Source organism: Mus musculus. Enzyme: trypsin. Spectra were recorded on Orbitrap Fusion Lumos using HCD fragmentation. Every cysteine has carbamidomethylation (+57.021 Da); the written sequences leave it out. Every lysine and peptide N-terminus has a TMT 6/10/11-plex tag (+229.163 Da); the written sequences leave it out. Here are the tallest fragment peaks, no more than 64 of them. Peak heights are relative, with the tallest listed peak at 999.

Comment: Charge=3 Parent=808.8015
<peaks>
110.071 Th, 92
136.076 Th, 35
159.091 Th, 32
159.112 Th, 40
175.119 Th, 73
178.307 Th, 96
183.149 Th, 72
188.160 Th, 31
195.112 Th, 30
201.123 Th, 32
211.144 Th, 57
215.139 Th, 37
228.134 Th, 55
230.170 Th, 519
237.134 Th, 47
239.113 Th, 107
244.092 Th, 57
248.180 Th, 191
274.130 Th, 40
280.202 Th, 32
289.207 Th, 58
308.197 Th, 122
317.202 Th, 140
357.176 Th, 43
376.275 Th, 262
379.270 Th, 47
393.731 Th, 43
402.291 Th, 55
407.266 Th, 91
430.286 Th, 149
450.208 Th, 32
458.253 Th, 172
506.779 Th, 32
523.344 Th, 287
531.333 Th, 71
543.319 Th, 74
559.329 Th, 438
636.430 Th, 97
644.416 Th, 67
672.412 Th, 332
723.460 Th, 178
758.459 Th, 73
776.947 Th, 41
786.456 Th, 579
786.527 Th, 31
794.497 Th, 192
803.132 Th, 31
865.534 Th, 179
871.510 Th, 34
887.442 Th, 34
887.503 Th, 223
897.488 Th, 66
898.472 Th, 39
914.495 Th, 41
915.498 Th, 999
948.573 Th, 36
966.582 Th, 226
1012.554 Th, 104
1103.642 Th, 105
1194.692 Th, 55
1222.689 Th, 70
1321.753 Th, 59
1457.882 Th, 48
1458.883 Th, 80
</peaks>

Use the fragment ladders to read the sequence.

The neutral mass of the precursor (m/z 808.8015, 3+) is 2423.383 Da.

y ladder (C-terminus first), start = water + proton (19.018):
y1 376.275: +357.257 = K(+229.16)
y2 523.344: +147.069 = F
y3 636.430: +113.086 = L/I
y4 723.460: +87.030 = S
y5 794.497: +71.037 = A
y6 865.534: +71.037 = A
y7 966.582: +101.048 = T
y8 1103.642: +137.060 = H
Step from the last y ion to MH+: 1320.75 = a gap (residues unknown)

Stepping through the b ions from the N-terminus, beginning from a proton (1.007):
b1 317.202: +316.195 = S with the terminal +229.16
b2 430.286: +113.084 = L/I
b3 559.329: +129.043 = E
b4 672.412: +113.083 = L/I
b5 786.456: +114.044 = N
b6 915.498: +129.042 = E
b7 1012.554: +97.056 = P
b9 1222.689: +210.135 = a gap (could be L/I + P, in either order)
b10 1321.753: +99.064 = V

That gives SLELNEP[gap 210.135]VHTAASLFK; these steps do not settle the rest. L = Leu or Ile.

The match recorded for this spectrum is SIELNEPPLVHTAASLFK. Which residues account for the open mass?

210.135 = PL (calculated 210.137)
Calculated mass 2423.383 Da; observed 2423.383 Da.

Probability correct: 0.99
Explained peaks: b6 at 915.498; b5 at 786.456; whole tag at 230.170; b3 at 559.329; b4 at 672.412; y2 at 523.344; y1 at 376.275; y7 at 966.582; a6 at 887.503; y5 at 794.497; y6 at 865.534; y4 at 723.460; b2 at 430.286; b1 at 317.202; internal PPL at 308.197; internal HT at 239.113; y8 at 1103.642; b7 at 1012.554; y3 at 636.430; imm(H) at 110.071; internal PPLV at 407.266; y8-H2O^2 at 543.319; a5 at 758.459; internal PL-CO at 183.149; a3 at 531.333; b9 at 1222.689; a4 at 644.416; b6-H2O at 897.488; b10 at 1321.753; a1 at 289.207; internal PL at 211.144; internal NE at 244.092; internal LN at 228.134; a2 at 402.291; a9 at 1194.692; internal VH at 237.134; internal ELN at 357.176; b6-NH3 at 898.472; y7-H2O at 948.573; internal SL at 201.123; p-NH3^3 at 803.132; internal PP at 195.112